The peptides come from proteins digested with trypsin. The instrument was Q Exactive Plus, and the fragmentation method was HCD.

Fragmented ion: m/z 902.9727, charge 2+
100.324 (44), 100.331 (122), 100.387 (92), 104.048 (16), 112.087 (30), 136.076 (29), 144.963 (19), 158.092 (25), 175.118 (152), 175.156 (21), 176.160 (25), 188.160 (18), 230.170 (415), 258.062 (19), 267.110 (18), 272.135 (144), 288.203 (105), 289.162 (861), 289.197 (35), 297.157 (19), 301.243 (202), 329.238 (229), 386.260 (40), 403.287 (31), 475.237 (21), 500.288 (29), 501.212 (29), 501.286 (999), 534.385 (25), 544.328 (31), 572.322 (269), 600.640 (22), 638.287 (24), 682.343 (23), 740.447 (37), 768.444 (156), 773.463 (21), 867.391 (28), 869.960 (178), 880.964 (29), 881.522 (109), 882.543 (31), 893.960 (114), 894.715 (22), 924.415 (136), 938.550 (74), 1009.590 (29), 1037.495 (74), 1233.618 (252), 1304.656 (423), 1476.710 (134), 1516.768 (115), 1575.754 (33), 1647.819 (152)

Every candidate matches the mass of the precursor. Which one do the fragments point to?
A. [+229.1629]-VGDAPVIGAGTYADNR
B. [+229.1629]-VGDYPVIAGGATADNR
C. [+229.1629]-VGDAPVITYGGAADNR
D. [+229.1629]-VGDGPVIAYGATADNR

The answer is A. Ion types: b and y; matched: 18 for A, 8 for B, 14 for C and 10 for D.

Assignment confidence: 99%
Identified fragments: 175.118 y1 | 289.162 y2 | 638.287 y5 | 867.391 y8 | 924.415 y9 | 1037.495 y10 | 1233.618 y12 | 1304.656 y13 | 1476.710 y15 | 329.238 b1 | 386.260 b2 | 501.286 b3 | 572.322 b4 | 768.444 b6 | 881.522 b7 | 938.550 b8 | 1009.590 b9 | 1516.768 b14 | 158.092 y1-NH3 | 272.135 y2-NH3 | 301.243 a1 | 544.328 a4 | 740.447 a6 | 893.960 precursor-H2O 2+ | 112.087 imm. R-NH3 | 136.076 imm. Y | 230.170 whole tag